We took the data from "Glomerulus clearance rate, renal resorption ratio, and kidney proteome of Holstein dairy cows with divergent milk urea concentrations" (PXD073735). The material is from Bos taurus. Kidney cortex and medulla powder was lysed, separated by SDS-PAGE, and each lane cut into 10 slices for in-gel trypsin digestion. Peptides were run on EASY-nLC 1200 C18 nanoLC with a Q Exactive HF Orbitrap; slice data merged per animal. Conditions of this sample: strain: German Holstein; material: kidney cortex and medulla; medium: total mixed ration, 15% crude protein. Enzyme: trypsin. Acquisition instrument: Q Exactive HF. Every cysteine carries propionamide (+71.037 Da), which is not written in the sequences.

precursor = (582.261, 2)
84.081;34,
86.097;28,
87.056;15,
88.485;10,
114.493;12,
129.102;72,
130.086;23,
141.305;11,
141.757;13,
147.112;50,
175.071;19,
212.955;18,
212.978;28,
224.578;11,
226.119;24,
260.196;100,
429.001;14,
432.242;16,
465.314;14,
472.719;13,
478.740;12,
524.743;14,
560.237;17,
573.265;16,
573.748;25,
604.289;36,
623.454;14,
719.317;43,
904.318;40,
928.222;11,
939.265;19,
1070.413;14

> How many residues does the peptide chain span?
Peptide length = 11 residues.

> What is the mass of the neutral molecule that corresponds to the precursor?
1162.507 Da, where the mass equals 2 times (m/z − 1.00728).

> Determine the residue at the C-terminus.
K, lysine.

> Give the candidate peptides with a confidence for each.
DSNKDGDGDLK
Probability correct: 0.99
Lower-ranked matches: none

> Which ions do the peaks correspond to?
260.196 y2, 129.102 y1-H2O, 147.112 y1, 719.317 y7, 904.318 b9, 604.289 y6, 84.081 immonium K-NH3, 86.097 immonium L/I, 573.748 p-NH3^2, 130.086 y1-NH3, 175.071 a2, 560.237 b5, 573.265 p-H2O^2, 432.242 y4, 87.056 immonium N, 524.743 y10^2, 472.719 y9-NH3^2

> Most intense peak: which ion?
m/z 260.196 corresponds to y2, i.e. the last 2 residues (LK), charge 1+.

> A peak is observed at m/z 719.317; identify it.
For m/z 719.317, the assignment is y7: the last 7 residues (DGDGDLK), charge 1+.